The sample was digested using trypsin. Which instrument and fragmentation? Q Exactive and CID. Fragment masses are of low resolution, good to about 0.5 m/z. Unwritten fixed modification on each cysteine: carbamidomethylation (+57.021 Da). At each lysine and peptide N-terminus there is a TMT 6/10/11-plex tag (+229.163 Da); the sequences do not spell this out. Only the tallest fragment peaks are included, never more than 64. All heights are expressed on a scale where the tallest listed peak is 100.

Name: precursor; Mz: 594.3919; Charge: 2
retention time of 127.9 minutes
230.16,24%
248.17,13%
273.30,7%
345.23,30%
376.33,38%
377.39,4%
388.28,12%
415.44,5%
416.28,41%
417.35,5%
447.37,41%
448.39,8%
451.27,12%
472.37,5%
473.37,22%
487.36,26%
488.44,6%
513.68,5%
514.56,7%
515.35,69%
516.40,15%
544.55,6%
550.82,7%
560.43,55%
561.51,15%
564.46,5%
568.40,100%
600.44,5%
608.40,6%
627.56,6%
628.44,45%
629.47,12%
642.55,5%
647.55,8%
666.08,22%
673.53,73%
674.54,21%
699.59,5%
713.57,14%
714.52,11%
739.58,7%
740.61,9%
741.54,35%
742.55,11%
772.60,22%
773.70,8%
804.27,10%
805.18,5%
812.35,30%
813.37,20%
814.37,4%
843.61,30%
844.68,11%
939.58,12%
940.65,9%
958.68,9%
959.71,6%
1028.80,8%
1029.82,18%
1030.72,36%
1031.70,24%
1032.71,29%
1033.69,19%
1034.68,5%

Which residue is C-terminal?
K = lysine.

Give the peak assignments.
376.33 -> y1 | 447.37 -> y2 | 560.43 -> y3 | 673.53 -> y4 | 772.60 -> y5 | 843.61 -> y6 | 345.23 -> b1 | 416.28 -> b2 | 515.35 -> b3 | 628.44 -> b4 | 741.54 -> b5 | 388.28 -> a2 | 487.36 -> a3 | 600.44 -> a4 | 377.39 -> y1 iso1 | 417.35 -> b2 iso1 | 448.39 -> y2 iso1 | 516.40 -> b3 iso1 | 561.51 -> y3 iso1 | 629.47 -> b4 iso1 | 674.54 -> y4 iso1 | 742.55 -> b5 iso1 | 773.70 -> y5 iso1 | 844.68 -> y6 iso1

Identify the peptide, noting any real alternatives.
DAVILAK, probability 99%

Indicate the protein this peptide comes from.
Myosin-binding protein C, fast-type (Mybpc2, Q5XKE0), residues 64 to 70.